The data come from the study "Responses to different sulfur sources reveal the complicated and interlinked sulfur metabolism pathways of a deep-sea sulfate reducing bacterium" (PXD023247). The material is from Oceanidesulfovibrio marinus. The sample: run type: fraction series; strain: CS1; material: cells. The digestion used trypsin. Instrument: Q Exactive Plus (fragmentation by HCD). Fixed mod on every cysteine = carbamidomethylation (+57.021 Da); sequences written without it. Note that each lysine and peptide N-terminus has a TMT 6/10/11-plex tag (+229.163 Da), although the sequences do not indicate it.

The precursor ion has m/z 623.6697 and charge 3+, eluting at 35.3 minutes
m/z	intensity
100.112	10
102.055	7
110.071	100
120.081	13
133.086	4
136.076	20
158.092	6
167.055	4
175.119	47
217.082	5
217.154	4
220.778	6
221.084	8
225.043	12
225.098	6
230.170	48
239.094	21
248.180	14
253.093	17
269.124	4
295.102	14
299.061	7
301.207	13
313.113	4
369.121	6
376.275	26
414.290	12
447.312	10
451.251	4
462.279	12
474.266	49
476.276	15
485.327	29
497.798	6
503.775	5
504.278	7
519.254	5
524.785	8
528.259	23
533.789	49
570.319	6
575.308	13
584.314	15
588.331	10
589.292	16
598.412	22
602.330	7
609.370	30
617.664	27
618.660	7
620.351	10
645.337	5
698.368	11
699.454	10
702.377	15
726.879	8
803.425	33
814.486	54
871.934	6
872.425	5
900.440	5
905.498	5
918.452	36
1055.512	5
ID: AIALTDHDTLDGLER
Confidence in the match: very high, 99%
Molecular formula: C77[13C]4H134N21[15N]O28
Calculated monoisotopic mass: 1867.9842 Da
Precursor mass error: +1.6 ppm
Bond coverage: 13 of 14
From protein: PHP domain-containing protein (DQK91_09985, A0A6P1ZKV6)
Protein positions: 33-47
Organism: Oceanidesulfovibrio marinus
Measured neutral mass: 1867.987 Da
Order not fixed by the main ion series: L13-E14
Identified fragments: 102.06 is imm. E, 110.07 is imm. H, 158.09 is y1-NH3, 175.12 is y1, 217.08 is internal TD, 225.10 is internal DH-CO, 230.17 is tag ion, 253.09 is internal DH, 301.21 is b1, 414.29 is b2, 474.27 is y4, 476.28 is b7++, 485.33 is b3, 519.25 is y9-H2O++, 524.79 is b8-H2O++, 528.26 is y9++, 533.79 is b8++, 575.31 is b9-H2O++, 584.31 is b9++, 589.29 is y5, 598.41 is b4, 617.66 is precursor-H2O+++, 698.37 is b11++, 699.45 is b5, 702.38 is y6, 726.88 is b12++, 803.43 is y7, 814.49 is b6, 900.44 is y8-H2O, 918.45 is y8, 1055.51 is y9